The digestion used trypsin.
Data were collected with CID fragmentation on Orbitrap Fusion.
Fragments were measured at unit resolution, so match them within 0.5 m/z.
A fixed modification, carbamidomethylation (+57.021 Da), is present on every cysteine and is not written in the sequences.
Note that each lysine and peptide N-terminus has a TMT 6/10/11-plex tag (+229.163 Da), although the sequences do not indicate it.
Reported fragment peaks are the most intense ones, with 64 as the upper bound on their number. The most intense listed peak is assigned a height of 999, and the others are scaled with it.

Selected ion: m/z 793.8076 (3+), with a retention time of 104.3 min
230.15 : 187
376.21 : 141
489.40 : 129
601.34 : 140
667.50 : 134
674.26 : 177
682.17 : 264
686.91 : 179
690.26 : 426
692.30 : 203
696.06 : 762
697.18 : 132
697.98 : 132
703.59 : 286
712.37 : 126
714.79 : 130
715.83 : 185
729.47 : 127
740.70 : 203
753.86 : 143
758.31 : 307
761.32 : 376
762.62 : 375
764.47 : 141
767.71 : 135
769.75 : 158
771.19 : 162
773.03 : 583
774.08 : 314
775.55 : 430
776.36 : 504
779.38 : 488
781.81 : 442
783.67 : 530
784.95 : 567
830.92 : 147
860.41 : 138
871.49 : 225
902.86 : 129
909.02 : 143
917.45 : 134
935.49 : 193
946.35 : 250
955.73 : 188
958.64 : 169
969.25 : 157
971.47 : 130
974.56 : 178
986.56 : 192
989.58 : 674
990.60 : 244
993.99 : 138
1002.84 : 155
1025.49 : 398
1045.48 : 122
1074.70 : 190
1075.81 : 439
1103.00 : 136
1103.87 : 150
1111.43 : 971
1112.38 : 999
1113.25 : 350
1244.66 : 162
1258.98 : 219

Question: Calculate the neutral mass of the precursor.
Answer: 2378.401 Da, where the mass equals 3 times (m/z − 1.00728).

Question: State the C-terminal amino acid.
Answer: Lysine, K.

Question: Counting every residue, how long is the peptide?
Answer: It has 16 residues.

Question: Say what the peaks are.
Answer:
y1: 376.21
y4: 692.30
y7: 989.58
y10++: 761.32
y14++: 974.56
y15++: 1025.49
b7: 946.35
b9++: 696.06
b13++: 909.02
b15++: 1002.84
b5-NH3: 729.47
b9-H2O++: 686.91
y8++ or y4-H2O: 674.26
y7 13C: 990.60

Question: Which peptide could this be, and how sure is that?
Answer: TTSNLLSSKPSLQTSK [98%]